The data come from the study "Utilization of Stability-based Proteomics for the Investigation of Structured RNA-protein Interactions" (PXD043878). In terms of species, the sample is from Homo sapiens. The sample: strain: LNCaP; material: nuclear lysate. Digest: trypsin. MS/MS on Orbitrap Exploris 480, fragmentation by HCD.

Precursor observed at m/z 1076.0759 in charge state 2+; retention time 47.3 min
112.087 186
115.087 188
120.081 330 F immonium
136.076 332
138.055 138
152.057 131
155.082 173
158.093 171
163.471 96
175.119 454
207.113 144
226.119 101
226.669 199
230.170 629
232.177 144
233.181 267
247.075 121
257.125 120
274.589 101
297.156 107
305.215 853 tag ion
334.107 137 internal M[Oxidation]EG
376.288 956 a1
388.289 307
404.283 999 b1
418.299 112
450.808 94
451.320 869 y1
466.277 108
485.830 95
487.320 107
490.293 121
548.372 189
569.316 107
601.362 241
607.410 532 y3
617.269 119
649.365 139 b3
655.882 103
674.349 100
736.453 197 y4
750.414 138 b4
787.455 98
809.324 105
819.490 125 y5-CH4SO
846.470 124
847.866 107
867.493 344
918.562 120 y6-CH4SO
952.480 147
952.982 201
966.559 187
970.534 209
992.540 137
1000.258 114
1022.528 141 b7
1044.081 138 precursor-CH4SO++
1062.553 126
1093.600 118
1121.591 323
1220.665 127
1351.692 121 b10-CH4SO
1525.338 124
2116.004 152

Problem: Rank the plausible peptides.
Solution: [TMTpro]-VMNTGSQFVM[Oxidation]EGVK[TMTpro]
Confidence: 0.95

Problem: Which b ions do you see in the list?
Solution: b1, b3, b4 and b7.

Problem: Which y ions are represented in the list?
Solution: y1, y3 and y4.